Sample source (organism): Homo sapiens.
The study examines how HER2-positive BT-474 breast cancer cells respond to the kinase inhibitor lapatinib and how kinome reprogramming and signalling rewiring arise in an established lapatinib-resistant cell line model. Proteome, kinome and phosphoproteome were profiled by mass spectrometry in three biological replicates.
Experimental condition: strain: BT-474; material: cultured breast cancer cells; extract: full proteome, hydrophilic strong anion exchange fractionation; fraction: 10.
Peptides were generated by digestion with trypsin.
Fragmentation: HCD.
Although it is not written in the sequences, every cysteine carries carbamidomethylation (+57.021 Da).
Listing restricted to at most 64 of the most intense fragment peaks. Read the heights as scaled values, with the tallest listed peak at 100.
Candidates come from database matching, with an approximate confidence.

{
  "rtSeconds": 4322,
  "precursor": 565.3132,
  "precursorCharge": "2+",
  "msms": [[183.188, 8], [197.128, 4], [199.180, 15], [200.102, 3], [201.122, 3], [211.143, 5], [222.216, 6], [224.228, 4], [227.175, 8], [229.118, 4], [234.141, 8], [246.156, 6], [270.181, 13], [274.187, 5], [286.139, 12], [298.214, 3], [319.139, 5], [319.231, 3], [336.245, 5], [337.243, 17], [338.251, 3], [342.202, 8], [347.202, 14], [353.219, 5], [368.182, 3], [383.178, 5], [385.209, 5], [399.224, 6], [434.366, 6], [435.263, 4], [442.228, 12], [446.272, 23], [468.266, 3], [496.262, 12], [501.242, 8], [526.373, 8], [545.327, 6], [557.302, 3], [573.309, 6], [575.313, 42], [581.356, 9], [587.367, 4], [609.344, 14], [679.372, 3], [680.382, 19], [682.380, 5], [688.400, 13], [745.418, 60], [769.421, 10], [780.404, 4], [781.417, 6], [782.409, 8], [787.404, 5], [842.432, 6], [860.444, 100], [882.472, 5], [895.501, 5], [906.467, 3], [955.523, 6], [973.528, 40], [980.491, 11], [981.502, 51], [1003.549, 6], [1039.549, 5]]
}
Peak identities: y2 at 246.156, y3 at 347.202, y4 at 446.272, y5 at 575.313, y6 at 688.400, y7 at 745.418, y8 at 860.444, y9 at 973.528, b2 at 270.181, b3 at 385.209, b4 at 442.228, y5-H2O at 557.302, y8-H2O at 842.432, int(VT) at 201.122, int(LD) at 229.118, int(LDG) at 286.139, int(LEV) at 342.202, int(LDGL) at 399.224
Interpretation: [Carbamyl]-LLDGLEVTAR (high, 99%)
Elemental formula: C48H84N14O17; Calculated monoisotopic mass: 1128.6139 Da; Intensity explained: 52%; Source protein: Striatin-interacting protein 1 (STRIP1, Q5VSL9); Observed mass: 1128.612 Da; Order taken from the database: A9-R10